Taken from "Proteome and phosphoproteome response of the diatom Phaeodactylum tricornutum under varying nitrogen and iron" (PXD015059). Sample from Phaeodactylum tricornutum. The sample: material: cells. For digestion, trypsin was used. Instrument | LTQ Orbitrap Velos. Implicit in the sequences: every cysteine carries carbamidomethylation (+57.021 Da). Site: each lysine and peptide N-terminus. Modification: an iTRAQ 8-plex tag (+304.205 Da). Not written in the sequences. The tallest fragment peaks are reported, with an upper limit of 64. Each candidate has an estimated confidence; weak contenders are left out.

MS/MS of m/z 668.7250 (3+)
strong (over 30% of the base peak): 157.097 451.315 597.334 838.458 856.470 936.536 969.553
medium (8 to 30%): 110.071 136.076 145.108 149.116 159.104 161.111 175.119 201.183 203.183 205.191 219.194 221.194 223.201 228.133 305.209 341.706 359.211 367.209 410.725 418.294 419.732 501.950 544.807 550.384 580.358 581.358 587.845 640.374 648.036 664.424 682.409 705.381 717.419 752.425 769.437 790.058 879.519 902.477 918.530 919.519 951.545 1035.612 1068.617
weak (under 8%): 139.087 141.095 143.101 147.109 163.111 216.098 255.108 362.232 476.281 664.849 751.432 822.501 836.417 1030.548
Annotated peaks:
451.315 y1
550.384 y2
664.424 y3
822.501 y5
879.519 y6
936.536 y7
1035.612 y8
418.294 b1
581.358 b2
682.409 b3
769.437 b4
856.470 b5
969.553 b6
1068.617 b7
918.530 y7-H2O
919.519 y7-NH3
751.432 b4-H2O
838.458 b5-H2O
951.545 b6-H2O
157.097 int. VG
216.098 int. TN
136.076 imm. Y
305.209 tag ion
Putative IDs: {"LYTSSLVGGGTNVK": 0.99}
PTMs: only the fixed ones | Precursor mass error: +1.0 ppm | Species: Phaeodactylum tricornutum | Measured neutral mass: 2003.153 Da | Stretches of unproven order: G10-T11